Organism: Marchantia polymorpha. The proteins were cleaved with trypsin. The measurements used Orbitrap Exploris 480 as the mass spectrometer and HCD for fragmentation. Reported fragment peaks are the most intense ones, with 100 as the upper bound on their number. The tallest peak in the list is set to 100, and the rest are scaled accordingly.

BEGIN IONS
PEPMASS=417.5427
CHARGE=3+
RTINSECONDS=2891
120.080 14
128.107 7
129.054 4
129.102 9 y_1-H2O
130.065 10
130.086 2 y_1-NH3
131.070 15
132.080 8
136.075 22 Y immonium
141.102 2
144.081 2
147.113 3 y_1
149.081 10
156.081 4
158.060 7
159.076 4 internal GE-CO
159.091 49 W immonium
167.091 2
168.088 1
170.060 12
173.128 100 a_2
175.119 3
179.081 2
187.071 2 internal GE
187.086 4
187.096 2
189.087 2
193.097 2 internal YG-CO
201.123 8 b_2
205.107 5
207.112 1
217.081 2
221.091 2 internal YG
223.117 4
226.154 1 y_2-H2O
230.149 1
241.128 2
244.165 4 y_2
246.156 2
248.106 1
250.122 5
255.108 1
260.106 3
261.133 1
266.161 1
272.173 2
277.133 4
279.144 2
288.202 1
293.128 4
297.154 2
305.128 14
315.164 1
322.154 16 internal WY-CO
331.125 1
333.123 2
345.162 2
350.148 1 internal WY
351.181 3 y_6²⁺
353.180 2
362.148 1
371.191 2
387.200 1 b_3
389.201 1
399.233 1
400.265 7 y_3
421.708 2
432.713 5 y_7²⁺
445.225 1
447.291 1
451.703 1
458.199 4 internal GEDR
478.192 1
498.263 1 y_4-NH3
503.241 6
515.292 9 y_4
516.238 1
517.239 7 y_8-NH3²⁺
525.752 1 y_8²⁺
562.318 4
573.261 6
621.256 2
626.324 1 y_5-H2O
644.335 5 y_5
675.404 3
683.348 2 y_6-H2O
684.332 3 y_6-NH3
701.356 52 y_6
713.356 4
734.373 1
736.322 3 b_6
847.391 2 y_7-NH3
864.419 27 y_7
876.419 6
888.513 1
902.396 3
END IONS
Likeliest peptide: SIWYGEDRPK
Probability correct: 0.99
Modified residues: none
Calculated monoisotopic mass: 1249.6091 Da
Backbone bonds with an ion: 8 of 9
Precursor neutral mass: 1249.606 Da
Termini: one end was not made by the enzyme
Order taken from the database: S1-I2